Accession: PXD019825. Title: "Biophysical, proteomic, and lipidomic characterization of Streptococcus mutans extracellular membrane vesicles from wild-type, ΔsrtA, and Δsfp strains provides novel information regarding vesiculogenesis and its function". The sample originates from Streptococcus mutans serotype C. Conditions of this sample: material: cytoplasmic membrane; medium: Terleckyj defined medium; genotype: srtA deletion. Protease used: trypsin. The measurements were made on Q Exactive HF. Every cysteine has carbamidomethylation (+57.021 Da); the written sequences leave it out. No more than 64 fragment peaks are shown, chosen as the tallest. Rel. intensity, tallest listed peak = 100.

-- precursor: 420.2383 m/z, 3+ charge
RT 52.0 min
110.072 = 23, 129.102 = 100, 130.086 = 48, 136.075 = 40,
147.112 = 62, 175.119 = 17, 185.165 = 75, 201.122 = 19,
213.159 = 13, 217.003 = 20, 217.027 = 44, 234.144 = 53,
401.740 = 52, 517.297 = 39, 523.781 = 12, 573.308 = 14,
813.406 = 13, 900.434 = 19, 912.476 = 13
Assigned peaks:
* 147.112 = y1 +K
* 234.144 = y2 +S
* 401.740 = y7²⁺
* 523.781 = y9²⁺ +EN(deam)
* 573.308 = y10²⁺ +V
* 213.159 = b2 +LV
* 912.476 = b8
* 129.102 = y1-H2O
* 130.086 = y1-NH3
* 201.122 = y4-NH3²⁺
* 185.165 = a2
Leading candidate: LVEN(deam)IRDALSK
Match confidence: secure
Molecular formula: C54H95N15O19
Error: +0.2 ppm
Protein's organism: Streptococcus mutans
Precursor neutral mass: 1257.693 Da